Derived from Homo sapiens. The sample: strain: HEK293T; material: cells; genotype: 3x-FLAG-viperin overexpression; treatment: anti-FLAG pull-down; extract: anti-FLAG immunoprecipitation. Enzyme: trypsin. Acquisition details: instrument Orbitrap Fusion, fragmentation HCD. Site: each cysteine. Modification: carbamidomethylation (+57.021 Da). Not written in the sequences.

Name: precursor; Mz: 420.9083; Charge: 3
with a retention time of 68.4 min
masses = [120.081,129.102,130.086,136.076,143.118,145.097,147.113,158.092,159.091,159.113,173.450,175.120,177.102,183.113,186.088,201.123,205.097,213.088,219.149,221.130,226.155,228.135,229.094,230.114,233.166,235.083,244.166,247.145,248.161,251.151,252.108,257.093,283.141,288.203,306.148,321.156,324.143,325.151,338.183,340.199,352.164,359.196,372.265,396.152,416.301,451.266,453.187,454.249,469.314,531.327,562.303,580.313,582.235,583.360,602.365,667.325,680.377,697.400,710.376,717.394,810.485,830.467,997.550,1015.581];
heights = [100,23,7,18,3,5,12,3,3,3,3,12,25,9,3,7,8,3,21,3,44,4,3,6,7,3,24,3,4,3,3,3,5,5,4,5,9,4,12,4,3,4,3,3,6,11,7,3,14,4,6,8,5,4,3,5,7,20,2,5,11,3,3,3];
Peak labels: 120.08 = imm. F, 129.10 = y1-H2O, 130.09 = y1-NH3, 147.11 = y1, 177.10 = FG-CO internal, 205.10 = FG internal, 219.15 = a2, 226.16 = y2-H2O, 228.14 = IN internal, 229.09 = NN internal, 244.17 = y2, 247.15 = b2, 340.20 = NPK internal, 352.16 = FGF internal, 372.27 = y3, 469.31 = y4, 583.36 = y5, 680.38 = y6-NH3, 697.40 = y6, 810.49 = y7, 997.55 = y9-NH3
Putative peptide: VFGFINNPKPK
Assignment confidence: confident
Other contenders: nothing close
Chemical formula: C61H93N15O14 | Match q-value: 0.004 | Precursor neutral mass: 1259.703 Da | Termini: one end was not made by the enzyme